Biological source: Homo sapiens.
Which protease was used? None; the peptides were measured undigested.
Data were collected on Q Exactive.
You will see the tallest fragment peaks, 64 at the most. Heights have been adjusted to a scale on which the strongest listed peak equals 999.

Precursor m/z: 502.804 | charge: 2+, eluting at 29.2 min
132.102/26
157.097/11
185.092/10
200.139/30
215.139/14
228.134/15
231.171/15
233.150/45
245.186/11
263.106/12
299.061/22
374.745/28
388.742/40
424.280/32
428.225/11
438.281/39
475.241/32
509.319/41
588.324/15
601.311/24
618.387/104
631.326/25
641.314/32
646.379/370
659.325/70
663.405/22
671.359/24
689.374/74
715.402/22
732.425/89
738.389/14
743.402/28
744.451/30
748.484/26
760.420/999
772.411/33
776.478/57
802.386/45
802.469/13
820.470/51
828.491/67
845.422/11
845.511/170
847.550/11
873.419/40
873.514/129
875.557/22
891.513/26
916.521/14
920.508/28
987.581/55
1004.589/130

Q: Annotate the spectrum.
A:
| m/z | ion |
|---|---|
| 132.102 | y(1) +I |
| 245.186 | y(2) +I |
| 438.281 | b(4) |
| 509.319 | b(5) +A |
| 646.379 | b(6) +H |
| 760.420 | b(7) +N |
| 743.402 | b(7)-NH3 |
| 618.387 | a(6) |
| 732.425 | a(7) |
| 200.139 | int NI-CO |
| 228.134 | int NI |

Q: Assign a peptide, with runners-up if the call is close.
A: APRIAHNII (99%)

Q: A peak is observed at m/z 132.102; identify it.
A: Peak at m/z 132.102, assigned y(1): the last residue (I), charge 1+.

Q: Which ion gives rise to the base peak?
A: m/z 760.420 is b(7): the first 7 residues (APRIAHN), charge 1+.

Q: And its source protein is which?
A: Putative malate dehydrogenase 1B (MDH1B, Q5I0G3), residues 272 to 280.